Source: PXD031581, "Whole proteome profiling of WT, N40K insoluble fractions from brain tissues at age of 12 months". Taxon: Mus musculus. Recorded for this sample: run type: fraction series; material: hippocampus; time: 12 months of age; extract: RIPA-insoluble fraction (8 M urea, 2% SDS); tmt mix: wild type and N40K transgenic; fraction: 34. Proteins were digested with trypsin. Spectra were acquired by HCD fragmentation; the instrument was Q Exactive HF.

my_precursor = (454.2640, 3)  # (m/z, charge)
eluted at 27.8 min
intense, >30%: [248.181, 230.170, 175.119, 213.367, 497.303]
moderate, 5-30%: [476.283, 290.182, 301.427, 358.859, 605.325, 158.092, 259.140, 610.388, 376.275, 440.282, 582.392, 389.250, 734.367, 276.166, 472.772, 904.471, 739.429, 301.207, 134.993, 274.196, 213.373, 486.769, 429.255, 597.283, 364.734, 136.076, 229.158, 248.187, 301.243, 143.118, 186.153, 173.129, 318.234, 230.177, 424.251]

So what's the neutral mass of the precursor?
Evaluating 3 × (m/z − 1.00728) gives 1359.770 Da.

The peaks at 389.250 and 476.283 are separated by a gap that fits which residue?
Delta = 87.033; match: serine (S) (residue mass 87.032).

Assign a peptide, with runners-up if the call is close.
(+229.16)-ARGLEESITR
Estimated probability: 0.99

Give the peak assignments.
230.17	cleaved tag
175.12	y1
497.30	b3-NH3
476.28	y4
605.33	y5
158.09	y1-NH3
259.14	y2-NH3
610.39	b4-NH3
440.28	b2-NH3
389.25	y3
734.37	y6
276.17	y2
904.47	y8
739.43	b5-NH3
301.21	b1
486.77	b7++
229.16	b2++